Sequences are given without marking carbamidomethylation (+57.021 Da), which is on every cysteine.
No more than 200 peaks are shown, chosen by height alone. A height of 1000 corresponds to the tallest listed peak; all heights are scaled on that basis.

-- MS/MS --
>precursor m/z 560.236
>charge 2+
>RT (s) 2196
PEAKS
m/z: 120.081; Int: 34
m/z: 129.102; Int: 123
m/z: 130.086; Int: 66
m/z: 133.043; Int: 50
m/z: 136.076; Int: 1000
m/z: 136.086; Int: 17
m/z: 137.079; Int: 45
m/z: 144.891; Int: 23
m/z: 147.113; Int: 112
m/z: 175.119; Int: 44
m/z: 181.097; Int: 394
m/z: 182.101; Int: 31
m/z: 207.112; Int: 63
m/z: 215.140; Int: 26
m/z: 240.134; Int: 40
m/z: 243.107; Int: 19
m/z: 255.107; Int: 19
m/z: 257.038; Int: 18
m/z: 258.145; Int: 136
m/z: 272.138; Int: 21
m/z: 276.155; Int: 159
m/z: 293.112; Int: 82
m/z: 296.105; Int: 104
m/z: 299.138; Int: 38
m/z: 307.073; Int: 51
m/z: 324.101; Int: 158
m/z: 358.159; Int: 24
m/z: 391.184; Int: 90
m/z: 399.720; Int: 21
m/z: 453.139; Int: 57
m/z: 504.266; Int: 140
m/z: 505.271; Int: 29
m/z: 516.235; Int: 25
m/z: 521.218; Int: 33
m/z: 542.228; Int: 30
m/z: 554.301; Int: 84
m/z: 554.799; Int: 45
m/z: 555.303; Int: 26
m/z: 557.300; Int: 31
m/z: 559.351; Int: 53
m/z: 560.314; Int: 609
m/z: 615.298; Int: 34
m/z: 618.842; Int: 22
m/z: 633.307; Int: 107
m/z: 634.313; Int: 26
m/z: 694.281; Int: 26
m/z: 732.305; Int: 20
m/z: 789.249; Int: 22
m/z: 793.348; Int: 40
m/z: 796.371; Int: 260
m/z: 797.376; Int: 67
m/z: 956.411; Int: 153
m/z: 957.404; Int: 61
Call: YCYELDEK, probability 99%
PTMs: only the fixed ones | Explained intensity: 59% | Cleavages seen: 7 of 7 | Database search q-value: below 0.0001 | Source protein: Vitronectin (VTN, P04004) | Protein positions: 179-186 | Measured neutral mass: 1118.457 Da | Cleavage: one end was not made by the enzyme | Stretches of unproven order: none
Peaks accounted for: Imm-Y = 136.076; y6 = 796.371; y2 = 276.155; b2 = 324.101; y7 = 956.411; y4 = 504.266; y2-H2O = 258.145; y1-H2O = 129.102; y1 = 147.113; y5 = 633.307; a2 = 296.105; y3 = 391.184; internal-YE = 293.112; y6 isotope = 797.376; y1-NH3 = 130.086; Imm-C(cam) = 133.043; Imm-Y isotope = 137.079; y5-H2O = 615.298; y4 isotope = 505.271; y5 isotope = 634.313; internal-ELD = 358.159

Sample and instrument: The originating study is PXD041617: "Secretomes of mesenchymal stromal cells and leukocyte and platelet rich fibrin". Sampled organism(s): Homo sapiens. Experimental condition: material: L-PRF conditioned medium; extract: conditioned medium, 3 kDa ultrafiltration. Peptides were produced with trypsin as the protease. Precursors were fragmented using HCD; instrument: LTQ Orbitrap Elite.